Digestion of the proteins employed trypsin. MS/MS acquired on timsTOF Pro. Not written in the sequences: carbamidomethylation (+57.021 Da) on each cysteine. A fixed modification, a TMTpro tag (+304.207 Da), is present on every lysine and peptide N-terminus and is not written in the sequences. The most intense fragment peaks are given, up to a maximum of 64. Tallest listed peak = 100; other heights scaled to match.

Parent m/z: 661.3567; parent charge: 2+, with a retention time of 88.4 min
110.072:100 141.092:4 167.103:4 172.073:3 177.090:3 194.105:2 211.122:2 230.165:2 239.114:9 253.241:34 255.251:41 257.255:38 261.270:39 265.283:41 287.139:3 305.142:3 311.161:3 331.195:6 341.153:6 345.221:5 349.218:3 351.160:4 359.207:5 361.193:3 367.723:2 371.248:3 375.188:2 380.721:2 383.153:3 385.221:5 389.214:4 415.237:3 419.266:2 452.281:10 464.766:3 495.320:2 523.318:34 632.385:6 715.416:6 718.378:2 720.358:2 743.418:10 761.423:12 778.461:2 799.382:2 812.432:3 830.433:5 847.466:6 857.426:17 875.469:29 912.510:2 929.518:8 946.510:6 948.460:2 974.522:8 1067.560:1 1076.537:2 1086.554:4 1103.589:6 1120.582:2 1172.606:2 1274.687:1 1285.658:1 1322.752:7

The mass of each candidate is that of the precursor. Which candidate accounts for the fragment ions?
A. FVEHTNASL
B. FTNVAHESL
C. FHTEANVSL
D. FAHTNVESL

Selected: D, FAHTNVESL.

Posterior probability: 0.98
Ion assignments: 110.072 = imm(H), 523.318 = b2+, 875.469 = b5+, 761.423 = b4+, 452.281 = b1+, 743.418 = b4-H2O+, 974.522 = b6+, 847.466 = a5+, 1103.589 = b7+, 632.385 = a3+, 1086.554 = b7-NH3+, 495.320 = a2+, 1172.606 = b8-H2O+, 799.382 = y7+